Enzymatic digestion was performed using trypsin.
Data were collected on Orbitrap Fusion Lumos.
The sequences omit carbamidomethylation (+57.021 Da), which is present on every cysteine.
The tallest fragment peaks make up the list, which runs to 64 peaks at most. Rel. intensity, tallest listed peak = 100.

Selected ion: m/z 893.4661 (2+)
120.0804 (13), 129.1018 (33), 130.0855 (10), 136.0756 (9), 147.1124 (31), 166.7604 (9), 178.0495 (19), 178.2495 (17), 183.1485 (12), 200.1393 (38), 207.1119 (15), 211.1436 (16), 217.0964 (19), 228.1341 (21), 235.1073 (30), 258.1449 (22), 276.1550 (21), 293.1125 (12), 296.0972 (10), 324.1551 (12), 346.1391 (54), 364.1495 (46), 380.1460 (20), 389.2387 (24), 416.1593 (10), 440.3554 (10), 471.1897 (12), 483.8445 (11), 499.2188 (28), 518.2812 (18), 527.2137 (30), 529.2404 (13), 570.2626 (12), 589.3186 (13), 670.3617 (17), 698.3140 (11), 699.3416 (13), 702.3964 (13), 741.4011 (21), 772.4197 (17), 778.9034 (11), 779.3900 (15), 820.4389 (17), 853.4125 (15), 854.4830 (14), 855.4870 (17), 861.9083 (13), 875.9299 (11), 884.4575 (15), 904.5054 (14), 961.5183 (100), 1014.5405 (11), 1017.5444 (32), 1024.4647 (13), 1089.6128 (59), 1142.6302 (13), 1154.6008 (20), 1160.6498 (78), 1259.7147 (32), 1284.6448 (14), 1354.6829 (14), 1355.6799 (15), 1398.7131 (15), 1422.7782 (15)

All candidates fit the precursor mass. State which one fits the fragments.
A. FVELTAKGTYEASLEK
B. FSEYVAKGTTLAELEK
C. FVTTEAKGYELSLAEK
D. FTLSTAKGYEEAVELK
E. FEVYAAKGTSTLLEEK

FSEYVAKGTTLAELEK, choice B. Counting the matched b and y ions gives 4 for A, 15 for B, 2 for C, 3 for D and 3 for E.

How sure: near certain
Marked peaks:
| m/z | ion |
|---|---|
| 147.11 | y(1) +K |
| 276.16 | y(2) +E |
| 389.24 | y(3) +L |
| 518.28 | y(4) +E |
| 589.32 | y(5) +A |
| 702.40 | y(6) +L |
| 904.51 | y(8) +TT |
| 961.52 | y(9) +G |
| 1089.61 | y(10) +K |
| 1160.65 | y(11) +A |
| 1259.71 | y(12) +V |
| 1422.78 | y(13) +Y |
| 235.11 | b(2) +FS |
| 364.15 | b(3) +E |
| 527.21 | b(4) +Y |
| 129.10 | y(1)-H2O |
| 130.09 | y(1)-NH3 |
| 258.14 | y(2)-H2O |
| 1142.63 | y(11)-H2O |
| 217.10 | b(2)-H2O |
| 346.14 | b(3)-H2O |
| 207.11 | a(2) |
| 499.22 | a(4) |
| 884.46 | precursor-H2O++ |
| 200.14 | AK internal |
| 293.11 | EY internal |
| 380.15 | SEY internal |
| 120.08 | immonium F |
| 136.08 | immonium Y |